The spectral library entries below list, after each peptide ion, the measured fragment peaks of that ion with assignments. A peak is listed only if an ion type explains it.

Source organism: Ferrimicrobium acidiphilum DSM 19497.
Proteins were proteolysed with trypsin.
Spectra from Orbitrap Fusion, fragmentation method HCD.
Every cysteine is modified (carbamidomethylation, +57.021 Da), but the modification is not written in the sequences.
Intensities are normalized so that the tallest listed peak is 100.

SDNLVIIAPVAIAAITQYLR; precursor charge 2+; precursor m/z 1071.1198
317.108: 7 [b3];
327.202: 4 [internal NLV];
402.196: 3 [a4];
430.193: 18 [b4];
442.227: 2 [internal DNLV];
501.268: 5 [a5];
512.238: 9 [b5-NH3];
529.263: 21 [b5];
624.331: 3 [b6-H2O];
625.319: 6 [b6-NH3];
642.347: 17 [b6];
680.376: 3 [y5];
738.398: 4 [b7-NH3];
755.435: 6 [b7];
793.457: 3 [y6];
809.442: 6 [b8-NH3];
826.469: 11 [b8];
864.503: 4 [y7];
935.529: 5 [y8];
1048.610: 4 [y9];
1119.654: 3 [y10];
1315.774: 100 [y12];
1386.812: 48 [y13];
1499.894: 34 [y14];
1612.980: 32 [y15];
1712.057: 5 [y16];
1713.061: 6 [y16+i]
Assignment confidence: near certain, 99%

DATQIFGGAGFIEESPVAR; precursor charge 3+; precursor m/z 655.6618
221.643: 6 [y4^2];
270.109: 6 [b3-H2O];
333.158: 6 [internal FGGA];
398.167: 10 [b4-H2O];
416.177: 9 [b4];
442.277: 28 [y4];
529.310: 37 [y5];
658.353: 56 [y6];
769.394: 10 [y7-H2O];
787.396: 100 [y7];
790.378: 7 [b8];
861.418: 9 [b9];
900.476: 38 [y8];
918.445: 18 [b10];
1065.505: 16 [b11];
1104.582: 9 [y10];
1289.645: 7 [y13]
Assignment confidence: near certain, 99%

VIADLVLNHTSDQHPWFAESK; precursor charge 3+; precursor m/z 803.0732
185.165: 30 [a2];
213.160: 18 [b2];
234.146: 9 [y2];
284.197: 2 [b3];
300.156: 4 [internal IAD];
399.225: 11 [b4];
432.716: 3 [y7^2];
434.224: 3 [y4];
484.312: 2 [a5];
512.311: 8 [b5];
556.272: 2 [y9-H2O^2];
556.769: 4 [y9-NH3^2];
565.280: 4 [y9^2];
581.296: 5 [y5];
611.379: 5 [b6];
732.358: 14 [y19^3];
732.693: 21 [y19^3+i];
767.375: 3 [y6];
770.054: 5 [y20^3];
770.387: 10 [y20^3+i];
772.398: 5 [b14^2];
785.363: 5 [y13^2];
785.864: 7 [y13^2+i];
797.404: 8 [parent-NH3^3];
833.874: 2 [y14-NH3^2];
842.382: 10 [y14^2];
842.884: 13 [y14^2+i];
864.430: 29 [y7];
890.421: 3 [y15-NH3^2];
890.919: 4 [y15-NH3^2+i];
898.925: 18 [y15^2];
899.426: 26 [y15^2+i];
939.949: 2 [y16-NH3^2];
948.460: 18 [y16^2];
996.493: 2 [y17-NH3^2];
1001.489: 4 [y8];
1005.001: 10 [y17^2];
1005.503: 18 [y17^2+i];
1054.007: 4 [y18-NH3^2];
1062.515: 15 [y18^2];
1087.539: 9 [b19^2];
1088.041: 14 [b19^2+i];
1098.035: 52 [y19^2];
1098.535: 100 [y19^2+i];
1129.543: 5 [y9];
1154.576: 3 [y20^2];
1155.076: 7 [y20^2+i];
1278.670: 7 [b12];
1331.621: 6 [y11];
1406.725: 5 [b13];
1543.796: 2 [b14]
Assignment confidence: near certain, 99%

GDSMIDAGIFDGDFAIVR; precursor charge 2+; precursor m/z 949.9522
260.090: 9 [b3];
373.117: 16 [b4-H2O];
391.128: 16 [b4];
605.379: 16 [y5];
747.300: 13 [b8];
860.378: 14 [b9];
892.459: 27 [y8];
1039.524: 100 [y9];
1152.606: 25 [y10];
1209.628: 83 [y11];
1280.657: 38 [y12];
1395.695: 86 [y13];
1508.778: 16 [y14];
1509.774: 18 [y14+i]
Assignment confidence: near certain, 99%

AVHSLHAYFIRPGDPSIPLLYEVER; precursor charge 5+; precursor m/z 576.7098
175.118: 5 [y1];
183.149: 10 [internal IP-CO];
211.144: 9 [internal IP];
249.159: 3 [internal LY-CO];
265.118: 2 [internal YE-CO];
277.155: 2 [internal LY];
293.113: 4 [internal YE];
304.161: 5 [y2];
308.170: 2 [b3];
324.227: 3 [internal IPL];
348.171: 9 [y5^2];
403.229: 22 [y3];
404.712: 2 [y6^2];
490.281: 2 [b5-H2O];
509.782: 10 [y8^2];
514.262: 6 [y4-H2O];
522.270: 3 [b14^3];
522.604: 3 [b14^3+i];
532.273: 43 [y4];
554.624: 4 [b15^3];
583.635: 19 [b16^3];
645.349: 3 [b6];
695.336: 98 [y5];
716.387: 4 [b7];
782.906: 23 [b14^2];
783.408: 25 [b14^2+i];
808.421: 40 [y6];
831.441: 2 [b15^2];
865.943: 53 [b16-H2O^2];
866.446: 65 [b16-H2O^2+i];
874.949: 72 [b16^2];
921.502: 11 [y7];
922.493: 14 [b17-H2O^2];
922.987: 17 [b17-NH3^2];
931.491: 75 [b17^2];
931.992: 100 [b17^2+i];
1018.560: 5 [y8];
1036.559: 15 [b19^2];
1037.061: 25 [b19^2+i];
1295.699: 2 [b11];
1564.801: 2 [b14];
1565.809: 3 [b14+i]
Assignment confidence: near certain, 99%